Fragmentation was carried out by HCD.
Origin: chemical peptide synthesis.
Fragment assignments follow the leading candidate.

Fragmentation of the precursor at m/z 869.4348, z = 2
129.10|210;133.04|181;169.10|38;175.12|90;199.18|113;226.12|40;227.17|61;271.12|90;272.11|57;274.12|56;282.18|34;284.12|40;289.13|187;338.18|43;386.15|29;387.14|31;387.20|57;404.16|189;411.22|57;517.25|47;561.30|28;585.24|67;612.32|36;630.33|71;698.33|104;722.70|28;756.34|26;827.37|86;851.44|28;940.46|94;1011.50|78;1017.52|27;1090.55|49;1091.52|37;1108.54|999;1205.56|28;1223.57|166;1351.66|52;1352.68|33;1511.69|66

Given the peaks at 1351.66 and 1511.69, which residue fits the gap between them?
Measured gap 160.03 versus residue mass 160.03: a match to cysteine (C) with carbamidomethylation.

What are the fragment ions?
175.12 = y1 +R | 338.18 = y2 +Y | 585.24 = y4 +SC[+57.0215] | 698.33 = y5 +L | 827.37 = y6 +E | 940.46 = y7 +L | 1011.50 = y8 +A | 1108.54 = y9 +P | 1223.57 = y10 +D | 1351.66 = y11 +K | 1511.69 = y12 +C[+57.0215] | 756.34 = y12++ | 227.17 = b2 +IL | 387.20 = b3 +C[+57.0215] | 630.33 = b5 +KD | 1090.55 = y9-H2O | 1091.52 = y9-NH3 | 1205.56 = y10-H2O | 612.32 = b5-H2O | 199.18 = a2 | 169.10 = internal PA | 274.12 = internal LC[+57.0215] | 282.18 = internal PAL | 284.12 = internal DPA | 289.13 = internal C[+57.0215]K | 404.16 = internal C[+57.0215]KD | 411.22 = internal PALE | 517.25 = internal LC[+57.0215]KD | 133.04 = imm C(cam)

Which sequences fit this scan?
* ILC[+57.0215]KDPALELSC[+57.0215]YR [99%]

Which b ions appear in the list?
b2, b3 and b5.

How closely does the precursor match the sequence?
A theoretical m/z of 869.4368 puts the error at -2.3 ppm.

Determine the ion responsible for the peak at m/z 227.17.
The annotation at m/z 227.17 is b2, which stands for the first 2 residues (IL), charge 1+.